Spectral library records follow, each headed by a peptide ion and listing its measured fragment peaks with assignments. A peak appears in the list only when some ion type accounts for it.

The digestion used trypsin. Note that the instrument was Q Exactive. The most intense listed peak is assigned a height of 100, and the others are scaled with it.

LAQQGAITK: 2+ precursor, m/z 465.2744
248.160   93 (y2), 257.124   39 (internal QGA), 361.245   42 (y3), 364.210   75 (y7-H2O++), 489.303   100 (y5),
600.335   62 (y6-NH3), 617.360   72 (y6), 727.415   26 (y7-H2O), 728.395   86 (y7-NH3), 745.419   54 (y7),
816.457   85 (y8)
ID confidence: secure, 99%